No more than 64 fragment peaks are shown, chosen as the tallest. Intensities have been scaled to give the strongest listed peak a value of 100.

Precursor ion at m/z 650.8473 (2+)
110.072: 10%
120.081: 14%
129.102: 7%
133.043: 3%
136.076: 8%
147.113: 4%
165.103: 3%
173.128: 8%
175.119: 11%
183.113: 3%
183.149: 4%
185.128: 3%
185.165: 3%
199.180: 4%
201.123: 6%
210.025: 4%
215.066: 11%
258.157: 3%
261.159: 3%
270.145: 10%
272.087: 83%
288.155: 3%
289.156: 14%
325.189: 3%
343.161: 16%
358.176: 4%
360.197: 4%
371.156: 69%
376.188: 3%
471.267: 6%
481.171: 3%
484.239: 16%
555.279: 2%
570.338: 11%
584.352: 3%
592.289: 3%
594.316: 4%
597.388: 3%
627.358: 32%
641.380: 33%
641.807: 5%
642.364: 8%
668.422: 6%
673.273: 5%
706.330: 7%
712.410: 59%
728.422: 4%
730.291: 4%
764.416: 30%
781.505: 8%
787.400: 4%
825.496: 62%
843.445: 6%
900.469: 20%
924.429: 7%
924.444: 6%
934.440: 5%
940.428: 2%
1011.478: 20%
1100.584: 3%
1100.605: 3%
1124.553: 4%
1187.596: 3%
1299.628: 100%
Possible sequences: {"ISSLGN(deam)GLFHVR": "80%"}
Neutral mass: 1299.680 Da
Assignments: y1 = 175.119 | y6 = 728.422 | y7 = 843.445 | y8 = 900.469 | y10 = 1100.584 | y11^2 = 594.316 | b2 = 201.123 | b3 = 288.155 | b2-H2O = 183.113 | b3-H2O = 270.145 | b6-H2O = 555.279 | a2 = 173.128 | Imm-H = 110.072 | Imm-F = 120.081

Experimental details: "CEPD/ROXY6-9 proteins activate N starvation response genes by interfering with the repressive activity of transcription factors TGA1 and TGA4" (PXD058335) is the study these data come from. Biological source: Arabidopsis thaliana. The sample: strain: Col-0; material: root; treatment: biotin 150 µM, 1 h; extract: streptavidin pull-down of biotinylated proteins. Cleaved with trypsin. The mass spectrometer was Q Exactive HF. Fragments with a clear isotope pattern were recalculated as singly charged ions.